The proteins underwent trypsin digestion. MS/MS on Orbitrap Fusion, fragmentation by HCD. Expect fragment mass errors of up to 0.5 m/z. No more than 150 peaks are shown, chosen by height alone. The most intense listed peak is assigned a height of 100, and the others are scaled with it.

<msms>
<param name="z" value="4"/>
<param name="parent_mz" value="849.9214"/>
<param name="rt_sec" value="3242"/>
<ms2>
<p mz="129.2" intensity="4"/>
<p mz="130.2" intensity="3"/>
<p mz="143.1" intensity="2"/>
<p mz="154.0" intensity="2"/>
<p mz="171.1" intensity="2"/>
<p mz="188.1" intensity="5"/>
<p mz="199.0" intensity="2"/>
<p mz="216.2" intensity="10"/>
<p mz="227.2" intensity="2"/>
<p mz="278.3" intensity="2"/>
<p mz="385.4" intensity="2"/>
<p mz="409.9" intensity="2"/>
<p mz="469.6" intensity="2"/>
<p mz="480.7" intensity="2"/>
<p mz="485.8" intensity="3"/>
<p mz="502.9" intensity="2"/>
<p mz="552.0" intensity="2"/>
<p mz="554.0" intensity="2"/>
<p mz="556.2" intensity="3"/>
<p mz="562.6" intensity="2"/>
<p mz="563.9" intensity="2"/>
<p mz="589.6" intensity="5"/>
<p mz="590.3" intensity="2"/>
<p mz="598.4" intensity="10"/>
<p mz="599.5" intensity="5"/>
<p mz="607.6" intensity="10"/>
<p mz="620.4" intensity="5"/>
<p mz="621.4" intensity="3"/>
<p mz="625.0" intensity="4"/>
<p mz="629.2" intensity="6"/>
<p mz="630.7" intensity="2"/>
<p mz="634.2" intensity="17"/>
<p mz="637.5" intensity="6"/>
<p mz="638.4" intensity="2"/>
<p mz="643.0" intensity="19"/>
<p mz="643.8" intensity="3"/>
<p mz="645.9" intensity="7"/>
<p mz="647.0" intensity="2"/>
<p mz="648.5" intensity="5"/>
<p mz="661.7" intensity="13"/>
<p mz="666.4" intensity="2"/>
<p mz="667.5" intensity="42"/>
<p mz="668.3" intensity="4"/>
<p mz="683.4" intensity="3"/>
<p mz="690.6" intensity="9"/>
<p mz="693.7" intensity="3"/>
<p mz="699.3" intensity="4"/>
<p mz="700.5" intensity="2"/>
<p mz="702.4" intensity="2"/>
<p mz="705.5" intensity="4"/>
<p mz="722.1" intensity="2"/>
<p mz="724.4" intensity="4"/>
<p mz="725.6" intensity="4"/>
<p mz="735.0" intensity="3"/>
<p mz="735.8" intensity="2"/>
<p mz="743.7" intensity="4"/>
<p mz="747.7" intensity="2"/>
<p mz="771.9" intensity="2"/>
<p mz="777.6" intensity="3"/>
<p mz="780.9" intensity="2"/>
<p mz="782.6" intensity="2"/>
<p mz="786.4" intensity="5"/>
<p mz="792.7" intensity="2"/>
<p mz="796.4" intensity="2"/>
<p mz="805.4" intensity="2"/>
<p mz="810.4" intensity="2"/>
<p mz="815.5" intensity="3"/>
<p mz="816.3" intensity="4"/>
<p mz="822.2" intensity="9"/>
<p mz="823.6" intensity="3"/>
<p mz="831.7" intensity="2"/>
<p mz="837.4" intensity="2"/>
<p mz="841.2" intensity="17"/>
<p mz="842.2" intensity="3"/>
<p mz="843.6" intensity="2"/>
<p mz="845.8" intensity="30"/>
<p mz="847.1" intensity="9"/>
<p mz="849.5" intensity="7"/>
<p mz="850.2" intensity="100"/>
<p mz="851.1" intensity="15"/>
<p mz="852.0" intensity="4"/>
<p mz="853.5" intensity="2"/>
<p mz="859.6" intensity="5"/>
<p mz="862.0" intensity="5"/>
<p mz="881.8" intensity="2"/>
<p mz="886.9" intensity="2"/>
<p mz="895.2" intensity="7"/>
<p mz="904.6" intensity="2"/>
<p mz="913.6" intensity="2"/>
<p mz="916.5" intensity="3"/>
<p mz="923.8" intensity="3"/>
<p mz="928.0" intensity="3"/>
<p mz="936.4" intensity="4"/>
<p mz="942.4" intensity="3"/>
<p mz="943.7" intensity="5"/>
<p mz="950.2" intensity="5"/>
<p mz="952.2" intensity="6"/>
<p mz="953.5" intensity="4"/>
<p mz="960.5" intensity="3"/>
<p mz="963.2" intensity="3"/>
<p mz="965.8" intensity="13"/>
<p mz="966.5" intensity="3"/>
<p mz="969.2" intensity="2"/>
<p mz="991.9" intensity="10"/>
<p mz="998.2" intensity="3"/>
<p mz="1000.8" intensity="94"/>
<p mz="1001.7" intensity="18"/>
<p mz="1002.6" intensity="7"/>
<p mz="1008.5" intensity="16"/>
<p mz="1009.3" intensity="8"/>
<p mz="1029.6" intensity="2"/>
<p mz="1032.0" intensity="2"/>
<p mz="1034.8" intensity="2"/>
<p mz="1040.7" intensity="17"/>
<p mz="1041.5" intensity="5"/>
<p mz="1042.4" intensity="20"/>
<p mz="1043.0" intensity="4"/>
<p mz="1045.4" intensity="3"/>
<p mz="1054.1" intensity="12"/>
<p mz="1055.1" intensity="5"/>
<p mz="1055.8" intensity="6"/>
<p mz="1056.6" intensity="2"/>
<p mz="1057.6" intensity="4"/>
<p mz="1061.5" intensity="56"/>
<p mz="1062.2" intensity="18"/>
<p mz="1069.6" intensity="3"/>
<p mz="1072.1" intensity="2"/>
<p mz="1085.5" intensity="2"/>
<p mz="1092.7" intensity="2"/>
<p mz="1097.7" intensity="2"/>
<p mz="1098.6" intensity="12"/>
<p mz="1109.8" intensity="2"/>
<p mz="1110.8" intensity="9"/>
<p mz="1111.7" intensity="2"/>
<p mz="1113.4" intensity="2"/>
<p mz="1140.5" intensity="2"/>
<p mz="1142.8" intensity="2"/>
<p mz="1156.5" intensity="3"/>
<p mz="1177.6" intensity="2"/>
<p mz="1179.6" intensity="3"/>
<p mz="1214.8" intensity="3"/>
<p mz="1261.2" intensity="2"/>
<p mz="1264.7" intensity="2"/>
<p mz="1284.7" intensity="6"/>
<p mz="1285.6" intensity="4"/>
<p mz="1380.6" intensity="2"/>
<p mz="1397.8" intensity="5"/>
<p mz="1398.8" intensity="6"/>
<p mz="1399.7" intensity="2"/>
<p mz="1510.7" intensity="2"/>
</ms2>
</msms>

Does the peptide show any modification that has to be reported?
Modifications to report: none.

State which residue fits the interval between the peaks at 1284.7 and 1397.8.
Taking the difference yields 113.1, in agreement with leucine or isoleucine (L/I), residue mass 113.1.

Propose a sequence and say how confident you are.
NTGTEPDRLTGAAIPQAGRAEIHSMTTEGGVMK - 0.99

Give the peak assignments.
mz,ion
1000.8,y19++
1061.5,y31+++
667.5,y19+++
845.8,prec-H2O++++
1042.4,y30+++
643.0,b13++
1040.7,b31+++ or y10
1008.5,y29+++
965.8,y28+++
661.7,y19-H2O+++ or y19-NH3+++
1054.1,b21++
216.2,b2
598.4,b12-H2O++
607.6,b12++
991.9,y19-H2O++ or y19-NH3++
690.6,b14-H2O++
822.2,y8
1110.8,b22++
1284.7,b13
1397.8,b14
620.4,y6
1285.6,b13 13C
953.5,y9
621.4,y6 13C
1177.6,y11
278.3,y2

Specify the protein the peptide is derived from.
DUF1775 domain-containing protein (KEC54_08050, A0AAX3WMQ2), residues 240 to 272.

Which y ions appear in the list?
y2, y6, y8, y9, y11, y19, y28, y29, y30 and y31.